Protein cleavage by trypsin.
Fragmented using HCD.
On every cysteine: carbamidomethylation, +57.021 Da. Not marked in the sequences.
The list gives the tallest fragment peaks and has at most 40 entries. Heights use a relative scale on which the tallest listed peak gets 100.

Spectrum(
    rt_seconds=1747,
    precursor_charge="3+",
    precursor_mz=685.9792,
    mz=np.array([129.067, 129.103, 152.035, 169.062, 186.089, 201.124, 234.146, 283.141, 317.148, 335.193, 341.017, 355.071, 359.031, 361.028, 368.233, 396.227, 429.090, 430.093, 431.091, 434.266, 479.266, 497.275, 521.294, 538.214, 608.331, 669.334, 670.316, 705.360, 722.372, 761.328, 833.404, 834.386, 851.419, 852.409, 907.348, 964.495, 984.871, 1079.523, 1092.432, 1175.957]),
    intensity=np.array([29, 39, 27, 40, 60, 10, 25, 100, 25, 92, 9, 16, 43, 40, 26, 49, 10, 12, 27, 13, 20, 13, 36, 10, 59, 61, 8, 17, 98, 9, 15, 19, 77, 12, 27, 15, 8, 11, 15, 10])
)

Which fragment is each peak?
234.15 = y2; 335.19 = y3; 434.27 = y4; 521.29 = y5; 608.33 = y6; 722.37 = y7; 851.42 = y8; 964.50 = y9; 1079.52 = y10; 186.09 = b2; 761.33 = b7; 1092.43 = b10; 129.10 = y1-H2O; 833.40 = y8-H2O; 834.39 = y8-NH3; 169.06 = b2-NH3; 538.21 = b10-NH3++; 201.12 = internal-VT

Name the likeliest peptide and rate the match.
GQSDKMNTDDLENSSVTSK
Match confidence: high, 99%